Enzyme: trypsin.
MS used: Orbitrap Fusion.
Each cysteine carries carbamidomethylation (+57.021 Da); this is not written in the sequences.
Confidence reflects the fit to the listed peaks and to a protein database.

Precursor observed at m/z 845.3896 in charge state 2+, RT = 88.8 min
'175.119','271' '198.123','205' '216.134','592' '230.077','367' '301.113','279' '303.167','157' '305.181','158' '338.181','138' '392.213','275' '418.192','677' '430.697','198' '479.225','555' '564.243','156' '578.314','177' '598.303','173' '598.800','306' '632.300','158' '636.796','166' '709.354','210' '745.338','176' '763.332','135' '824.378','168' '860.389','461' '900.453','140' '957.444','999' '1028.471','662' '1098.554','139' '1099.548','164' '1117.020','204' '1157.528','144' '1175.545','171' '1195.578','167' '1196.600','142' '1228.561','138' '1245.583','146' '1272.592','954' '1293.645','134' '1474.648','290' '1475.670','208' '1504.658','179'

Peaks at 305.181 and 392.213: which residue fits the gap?
The residue matching the gap of 87.032 is serine (S), residue mass 87.032.

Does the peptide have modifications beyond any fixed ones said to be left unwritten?
No, none to report.

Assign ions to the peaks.
y3 +SAK 305.181, y4 +S 392.213, y6 +SV 578.314, y7 +M 709.354, y8 +D 824.378, y10 +GF 1028.471, y11 +F 1175.545, y12 +P 1272.592, y12 2+ 636.796, y14 +SD 1474.648, b2 +SK 216.134, b3 +S 303.167, b4 +D 418.192, y11-H2O 1157.528, b2-H2O 198.123, b15-H2O 2+ 763.332, internal PFGFD 564.243

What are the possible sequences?
SKSDPFGFDMSVSSAK (99%)
Probable co-eluting peptide: NDAPEDRTESLFEAPPMAEQER, charge 3, m/z 844.71; its peaks: y1 175.119, b2 230.077, b3 301.113, y5 632.300, y7 860.389, y8 957.444, b13 1504.658